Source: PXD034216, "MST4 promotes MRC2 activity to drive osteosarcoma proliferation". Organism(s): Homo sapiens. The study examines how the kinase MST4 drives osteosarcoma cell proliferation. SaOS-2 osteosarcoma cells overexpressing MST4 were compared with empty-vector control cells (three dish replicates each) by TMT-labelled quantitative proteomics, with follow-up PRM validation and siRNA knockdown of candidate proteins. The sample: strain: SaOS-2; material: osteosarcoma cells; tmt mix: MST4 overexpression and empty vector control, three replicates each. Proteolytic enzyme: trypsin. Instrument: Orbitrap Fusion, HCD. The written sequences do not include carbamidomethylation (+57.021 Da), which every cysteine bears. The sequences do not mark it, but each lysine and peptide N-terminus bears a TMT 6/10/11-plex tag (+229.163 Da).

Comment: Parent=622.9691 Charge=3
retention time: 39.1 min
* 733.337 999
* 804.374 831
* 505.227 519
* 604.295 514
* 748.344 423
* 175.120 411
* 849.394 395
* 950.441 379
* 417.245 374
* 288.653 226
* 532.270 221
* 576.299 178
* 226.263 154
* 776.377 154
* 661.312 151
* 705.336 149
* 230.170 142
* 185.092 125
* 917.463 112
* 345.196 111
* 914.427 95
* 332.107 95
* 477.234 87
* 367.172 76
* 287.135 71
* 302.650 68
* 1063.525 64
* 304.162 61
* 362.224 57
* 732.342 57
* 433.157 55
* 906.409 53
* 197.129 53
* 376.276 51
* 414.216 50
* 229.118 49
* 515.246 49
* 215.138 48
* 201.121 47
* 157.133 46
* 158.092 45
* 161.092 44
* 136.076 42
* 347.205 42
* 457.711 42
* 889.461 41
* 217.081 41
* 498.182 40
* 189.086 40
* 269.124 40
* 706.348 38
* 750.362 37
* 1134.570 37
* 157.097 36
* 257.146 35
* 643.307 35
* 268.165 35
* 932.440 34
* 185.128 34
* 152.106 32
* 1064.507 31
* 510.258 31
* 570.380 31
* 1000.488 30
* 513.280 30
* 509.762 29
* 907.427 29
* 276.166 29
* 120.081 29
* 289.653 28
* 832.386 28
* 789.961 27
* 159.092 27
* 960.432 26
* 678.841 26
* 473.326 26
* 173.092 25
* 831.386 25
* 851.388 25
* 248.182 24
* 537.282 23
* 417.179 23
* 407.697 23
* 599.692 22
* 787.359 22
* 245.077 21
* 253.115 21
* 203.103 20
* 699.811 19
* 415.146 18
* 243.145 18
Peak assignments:
175.12  y1
304.16  y2
417.25  y3
532.27  y4
661.31  y5
748.34  y6
849.39  y7
950.44  y8
1063.53  y9
1134.57  y10
345.20  b1
505.23  b2
604.30  b3
733.34  b4
804.37  b5
917.46  b6
158.09  y1-NH3
287.14  y2-NH3
515.25  y4-NH3
643.31  y5-H2O
831.39  y7-H2O
1000.49  b7-H2O
477.23  a2
576.30  a3
776.38  a5
889.46  a6
157.13  internal AL-CO
161.09  internal TS-CO
185.09  internal TT-H2O
185.13  internal AL
189.09  internal TS
197.13  internal LT-H2O
201.12  internal VE-CO
203.10  internal TT
215.14  internal LT
217.08  internal SE
229.12  internal VE
245.08  internal ED
332.11  internal SED
433.16  internal TSED
230.17  whole tag
Proposed peptide: DCVEALTTSEDIER (confidence 0.99)
Mods: only the fixed ones
Elemental formula: C73[13C]4H128N19[15N]O31S
Cleavages seen: 13 of 13
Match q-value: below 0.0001
Source protein: Telomere length regulation protein TEL2 homolog (TELO2, Q9Y4R8)
Location: 517-530
Organism: Homo sapiens
Order taken from the database: none